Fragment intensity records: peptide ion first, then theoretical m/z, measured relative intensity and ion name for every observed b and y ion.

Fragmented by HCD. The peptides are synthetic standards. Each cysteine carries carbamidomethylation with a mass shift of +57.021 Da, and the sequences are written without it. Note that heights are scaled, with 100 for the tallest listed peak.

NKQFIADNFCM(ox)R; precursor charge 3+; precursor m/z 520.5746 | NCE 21
1078.532 : 2% b9; 931.463 : 18% b8; 929.360 : 48% y7; 858.323 : 47% y6; 817.420 : 20% b7;
743.296 : 39% y5; 723.337 : 3% y11++; 702.393 : 21% b6; 659.289 : 4% y10++; 631.356 : 50% b5;
629.253 : 47% y4; 595.260 : 4% y9++; 539.769 : 20% b9++; 521.726 : 9% y8++; 518.272 : 100% b4;
482.185 : 99% y3; 466.235 : 16% b8++; 465.184 : 26% y7++; 429.665 : 19% y6++; 409.214 : 22% b7++;
372.152 : 23% y5++; 371.204 : 9% b3; 351.700 : 17% b6++; 322.154 : 15% y2; 316.182 : 23% b5++;
315.130 : 19% y4++; 259.640 : 1% b4++; 243.145 : 9% b2; 241.596 : 6% y3++; 175.119 : 5% y1

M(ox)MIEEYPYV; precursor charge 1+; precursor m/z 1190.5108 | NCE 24
1073.432 : 7% b8; 910.369 : 3% b7; 813.316 : 100% b6; 670.308 : 4% y5; 650.252 : 25% b5;
541.266 : 24% y4; 521.210 : 10% b4; 392.167 : 5% b3; 378.202 : 16% y3; 279.083 : 4% b2

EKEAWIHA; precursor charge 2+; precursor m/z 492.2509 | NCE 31
757.388 : 4% b6; 726.357 : 39% y6; 597.314 : 27% y5; 526.277 : 16% y4; 447.727 : 5% b7++;
427.730 : 14% y7++; 340.198 : 22% y3; 258.145 : 5% b2; 227.114 : 100% y2

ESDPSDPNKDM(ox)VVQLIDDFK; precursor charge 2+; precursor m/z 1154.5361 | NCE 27
1677.852 : 13% y14; 1430.610 : 5% b13; 1338.661 : 3% y11; 1223.634 : 3% y10; 1090.015 : 2% y19++;
1085.438 : 6% b10; 1046.499 : 3% y18++; 988.985 : 100% y17++; 977.530 : 8% y8; 878.462 : 12% y7;
839.429 : 56% y14++; 836.380 : 3% b15++; 790.903 : 2% y13++; 779.838 : 2% b14++; 750.403 : 10% y6;
637.319 : 12% y5; 631.221 : 19% b6; 524.235 : 20% y4; 409.208 : 13% y3; 294.181 : 31% y2;
147.113 : 2% y1

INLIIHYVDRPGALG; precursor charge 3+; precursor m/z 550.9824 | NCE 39
1310.722 : 7% y12; 1197.637 : 27% y11; 1084.553 : 57% y10; 947.495 : 100% y9; 784.431 : 56% y8;
769.428 : 3% y14++; 712.406 : 3% y13++; 685.363 : 18% y7; 655.864 : 3% y12++; 599.322 : 7% y11++;
570.336 : 28% y6; 542.780 : 53% y10++; 454.302 : 4% b4; 414.235 : 13% y5; 341.218 : 37% b3;
228.134 : 72% b2; 189.123 : 4% y2

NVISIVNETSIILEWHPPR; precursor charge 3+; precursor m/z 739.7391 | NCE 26
1348.737 : 2% y11; 1247.690 : 2% y10; 1047.573 : 6% y8; 1002.549 : 100% y17++; 946.007 : 82% y16++;
934.489 : 6% y7; 902.491 : 19% y15++; 845.949 : 45% y14++; 821.405 : 8% y6; 796.415 : 26% y13++;
739.394 : 30% y12++; 692.363 : 5% y5; 674.872 : 4% y11++; 506.283 : 6% y4; 414.235 : 6% b4;
369.224 : 31% y3; 327.203 : 23% b3; 214.119 : 63% b2; 175.119 : 2% y1

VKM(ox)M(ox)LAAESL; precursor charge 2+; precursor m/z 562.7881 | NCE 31
1025.501 : 3% y9; 993.474 : 12% b9; 906.442 : 37% b8; 897.406 : 3% y8; 777.400 : 25% b7;
706.363 : 25% b6; 635.326 : 11% b5; 522.241 : 5% b4; 497.241 : 12% b9++; 490.251 : 3% y5;
453.725 : 15% b8++; 419.214 : 3% y4; 389.204 : 7% b7++; 375.206 : 7% b3; 353.685 : 6% b6++;
348.177 : 6% y3; 228.171 : 5% b2; 219.134 : 100% y2; 132.102 : 40% y1

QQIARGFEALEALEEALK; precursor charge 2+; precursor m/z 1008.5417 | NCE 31
1869.970 : 11% b17; 1756.886 : 27% b16; 1685.849 : 31% b15; 1556.807 : 22% b14; 1427.764 : 26% b13;
1419.737 : 11% y13; 1314.680 : 40% b12; 1243.643 : 45% b11; 1215.647 : 8% y11; 1114.600 : 22% b10;
1086.604 : 10% y10; 1001.516 : 15% b9; 930.479 : 19% b8; 902.483 : 8% y8; 878.947 : 8% b16++;
843.428 : 24% b15++; 801.437 : 8% b7; 778.907 : 33% b14++; 773.440 : 17% y7; 714.386 : 24% b13++;
702.403 : 8% y6; 657.844 : 100% b12++; 622.325 : 79% b11++; 597.347 : 10% b5; 589.319 : 21% y5;
557.804 : 10% b10++; 501.262 : 16% b9++; 460.277 : 29% y4; 331.234 : 44% y3; 260.197 : 51% y2;
257.124 : 10% b2; 147.113 : 44% y1

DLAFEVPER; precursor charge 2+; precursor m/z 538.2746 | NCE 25
847.431 : 52% y7; 776.394 : 62% y6; 675.335 : 3% b6; 629.325 : 57% y5; 576.266 : 7% b5;
500.283 : 36% y4; 447.224 : 11% b4; 424.219 : 10% y7++; 401.214 : 45% y3; 388.701 : 12% y6++;
300.155 : 68% b3; 229.118 : 100% b2; 175.119 : 3% y1

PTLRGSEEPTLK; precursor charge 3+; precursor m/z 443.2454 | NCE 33
1068.532 : 5% b10; 870.432 : 38% b8; 860.436 : 3% y8; 741.389 : 11% b7; 615.838 : 100% y11++;
612.346 : 3% b6; 587.340 : 2% y5; 565.314 : 27% y10++; 534.770 : 3% b10++; 508.772 : 2% y9++;
484.246 : 16% b9++; 468.293 : 2% b4; 458.297 : 21% y4; 435.719 : 27% b8++; 371.198 : 6% b7++;
361.245 : 5% y3; 312.192 : 2% b3; 306.677 : 2% b6++; 260.197 : 18% y2; 229.652 : 4% y4++;
199.108 : 10% b2; 147.113 : 33% y1

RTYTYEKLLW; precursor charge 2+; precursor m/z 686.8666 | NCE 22
1168.636 : 4% b9; 1055.552 : 19% b8; 942.468 : 14% b7; 814.373 : 14% b6; 685.330 : 8% b5;
584.822 : 100% b9++; 559.360 : 2% y4; 528.280 : 37% b8++; 522.267 : 3% b4; 471.738 : 2% b7++;
431.265 : 3% y3; 421.219 : 2% b3; 318.181 : 19% y2; 205.097 : 7% y1

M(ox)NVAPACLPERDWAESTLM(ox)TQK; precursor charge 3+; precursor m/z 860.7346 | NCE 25
1217.080 : 2% y21++; 1210.577 : 1% y10; 1160.059 : 14% y20++; 1110.525 : 69% y19++; 1075.006 : 100% y18++;
1026.480 : 3% y17++; 1024.498 : 1% y9; 990.961 : 4% y16++; 953.461 : 1% y8; 910.946 : 3% y15++;
873.396 : 2% b8; 854.404 : 8% y14++; 824.418 : 3% y7; 432.191 : 22% b4; 361.154 : 40% b3;
262.086 : 23% b2